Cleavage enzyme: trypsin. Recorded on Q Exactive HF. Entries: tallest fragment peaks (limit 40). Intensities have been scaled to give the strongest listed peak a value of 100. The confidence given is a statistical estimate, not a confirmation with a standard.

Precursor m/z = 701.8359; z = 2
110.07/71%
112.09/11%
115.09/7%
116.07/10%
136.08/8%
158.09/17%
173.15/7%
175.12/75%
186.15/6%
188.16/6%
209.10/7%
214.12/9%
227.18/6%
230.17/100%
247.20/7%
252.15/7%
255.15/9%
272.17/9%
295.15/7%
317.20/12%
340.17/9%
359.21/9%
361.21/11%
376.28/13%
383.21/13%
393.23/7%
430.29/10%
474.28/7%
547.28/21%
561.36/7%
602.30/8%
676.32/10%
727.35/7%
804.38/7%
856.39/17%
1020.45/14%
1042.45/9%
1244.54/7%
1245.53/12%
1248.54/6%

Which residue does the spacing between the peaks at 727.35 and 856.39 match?
Observed difference: 129.04. Matching residue: glutamate (E). Residue mass: 129.04.

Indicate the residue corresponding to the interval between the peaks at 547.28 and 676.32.
Spacing 129.04 -> glutamate (E), residue mass 129.04.

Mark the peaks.
110.07 (immonium H); 112.09 (immonium R-NH3); 158.09 (y1-NH3); 175.12 (y1); 209.10 (int. AH); 230.17 (intact tag); 295.15 (y2-NH3); 361.21 (b1); 383.21 (y3); 547.28 (b3); 676.32 (b4); 727.35 (y7); 804.38 (b6); 856.39 (y8); 1020.45 (b8); 1042.45 (y10)

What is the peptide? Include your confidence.
[+229.1629]-MADEAGSEAHR
Est. probability: 99%

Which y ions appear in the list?
y1, y3, y7, y8 and y10.

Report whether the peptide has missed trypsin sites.
None were missed.

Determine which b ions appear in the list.
b1, b3, b4, b6 and b8.

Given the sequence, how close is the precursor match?
Taking 701.8328 as the calculated m/z, the error equals +4.5 ppm.